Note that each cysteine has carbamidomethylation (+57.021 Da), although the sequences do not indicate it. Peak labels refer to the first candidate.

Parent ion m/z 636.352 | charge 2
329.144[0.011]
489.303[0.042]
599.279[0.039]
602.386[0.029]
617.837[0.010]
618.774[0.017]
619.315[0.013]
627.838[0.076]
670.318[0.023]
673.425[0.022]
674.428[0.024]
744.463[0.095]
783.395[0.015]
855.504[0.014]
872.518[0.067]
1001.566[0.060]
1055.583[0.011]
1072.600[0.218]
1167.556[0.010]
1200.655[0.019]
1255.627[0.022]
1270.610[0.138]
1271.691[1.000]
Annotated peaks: y3 (489.303) | y4 (602.386) | y5 (673.425) | y6 (744.463) | y7 (872.518) | y8 (1001.566) | y9 (1072.600) | y10 (1200.655) | b6 (599.279) | b7 (670.318) | b8 (783.395) | y7-NH3 (855.504) | y9-NH3 (1055.583) | precursor-NH3^2 (627.838) | precursor (1271.691) | int(QAE) (329.144)
Peptide candidates:
  AQAEQAALK[+86.0368]QK (0.90)
Modifications: hydroxyisobutyrylation on K9
Elemental formula: C54H94N16O19
Calculated monoisotopic mass: 1270.6881 Da
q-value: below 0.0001
Neutral mass: 1270.689 Da
Residues whose order the peaks leave open: K9-K11

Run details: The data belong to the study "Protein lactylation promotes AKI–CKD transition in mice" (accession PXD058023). Sampled organism(s): Mus musculus. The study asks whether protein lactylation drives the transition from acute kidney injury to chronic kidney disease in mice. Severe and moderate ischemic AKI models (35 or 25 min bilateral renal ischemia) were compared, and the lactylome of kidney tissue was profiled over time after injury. Conditions of this sample: material: kidney. Cleavage enzyme: trypsin. Instrument | timsTOF Pro. Charge deconvolution was applied to those fragments whose charge was readable.